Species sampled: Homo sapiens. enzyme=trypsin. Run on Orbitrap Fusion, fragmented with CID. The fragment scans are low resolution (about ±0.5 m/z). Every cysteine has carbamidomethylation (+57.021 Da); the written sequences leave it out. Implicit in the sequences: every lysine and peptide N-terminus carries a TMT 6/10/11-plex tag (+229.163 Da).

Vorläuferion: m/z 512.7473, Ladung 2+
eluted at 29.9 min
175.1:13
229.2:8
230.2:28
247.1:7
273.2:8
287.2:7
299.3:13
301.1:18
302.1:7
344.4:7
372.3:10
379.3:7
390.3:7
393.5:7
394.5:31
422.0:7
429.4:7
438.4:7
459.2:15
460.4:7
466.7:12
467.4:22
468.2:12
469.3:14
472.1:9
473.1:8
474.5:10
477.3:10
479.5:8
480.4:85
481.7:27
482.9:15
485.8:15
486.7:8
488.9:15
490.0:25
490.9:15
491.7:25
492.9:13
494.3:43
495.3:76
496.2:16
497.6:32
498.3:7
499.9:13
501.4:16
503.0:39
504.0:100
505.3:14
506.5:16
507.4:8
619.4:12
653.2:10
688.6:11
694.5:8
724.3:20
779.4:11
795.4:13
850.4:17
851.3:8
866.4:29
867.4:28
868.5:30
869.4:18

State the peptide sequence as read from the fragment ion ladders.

The precursor has m/z 512.7473 and charge 2+, which gives a neutral mass of 1023.480 Da.

The y ions, taken from the C-terminus, build up from water plus a proton (19.018):
y1 175.1: +156.1 = R
y ion 653.2: +478.1 = a stretch that the mass alone does not identify
y ion 724.3: +71.1 = A
Step from the last y ion to MH+: 300.2 = A with the terminal +229.16

The b series goes from the N-terminus, and its starting value is a proton (1.007):
b1 301.1: +300.1 = A with the terminal +229.16
b2 372.3: +71.2 = A
b3 459.2: +86.9 = S
b4 619.4: +160.2 = C(+57.02)
b5 779.4: +160.0 = C(+57.02)
b6 850.4: +71.0 = A
Remaining mass between the last b ion and MH+ - H2O: 156.1 = R

Calculated mass 1023.479 Da; matched peptide AASCCAR.

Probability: 0.98
Marked peaks: 175.1 y1 | 229.2 y2-NH3 | 273.2 a1 | 301.1 b1 | 344.4 a2 | 372.3 b2 | 459.2 b3 | 504.0 parent-H2O^2 | 619.4 b4 | 653.2 y5 | 724.3 y6 | 779.4 b5 | 850.4 b6 | 851.3 b6 isotope